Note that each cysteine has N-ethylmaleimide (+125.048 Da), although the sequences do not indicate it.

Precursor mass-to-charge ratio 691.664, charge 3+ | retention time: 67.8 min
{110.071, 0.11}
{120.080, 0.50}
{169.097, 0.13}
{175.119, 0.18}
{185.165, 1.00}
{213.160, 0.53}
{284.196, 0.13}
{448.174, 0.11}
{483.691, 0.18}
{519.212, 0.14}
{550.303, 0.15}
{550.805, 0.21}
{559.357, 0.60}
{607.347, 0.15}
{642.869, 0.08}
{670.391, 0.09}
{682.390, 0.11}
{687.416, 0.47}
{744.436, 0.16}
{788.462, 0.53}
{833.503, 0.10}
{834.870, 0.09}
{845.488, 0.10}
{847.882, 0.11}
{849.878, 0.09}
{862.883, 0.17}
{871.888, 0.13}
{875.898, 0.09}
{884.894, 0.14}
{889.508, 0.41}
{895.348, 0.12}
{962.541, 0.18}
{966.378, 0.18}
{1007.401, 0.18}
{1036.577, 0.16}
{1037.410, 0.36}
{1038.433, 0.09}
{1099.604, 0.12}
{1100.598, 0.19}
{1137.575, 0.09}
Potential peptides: {"VIASSPSEAAAFTTQGTLLR, carrying an iron(III) ion in place of three protons (+52.911 Da) at an undetermined site": 0.45, "VLASSPSEAAAFTTQGTLLR + an iron(III) ion in place of three protons (+52.911 Da) (site open)": 0.45}
I/L variants: identical fragment masses.
Peaks accounted for, assuming the first: 175.12 (y1), 559.36 (y5), 687.42 (y6), 788.46 (y7), 889.51 (y8), 1036.58 (y9), 213.16 (b2), 284.20 (b3), 966.38 (b10), 1037.41 (b11), 670.39 (y6-NH3), 185.17 (a2), 120.08 (immonium F)

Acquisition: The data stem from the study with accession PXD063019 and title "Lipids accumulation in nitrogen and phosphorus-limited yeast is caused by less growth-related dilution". Species in the dataset: Yarrowia lipolytica and Rhodotorula toruloides. Sample details: strain: IFO0880; material: cells; method: label-free data-dependent acquisition, Orbitrap Fusion Lumos. Digestion: trypsin. Fragmentation was carried out by HCD.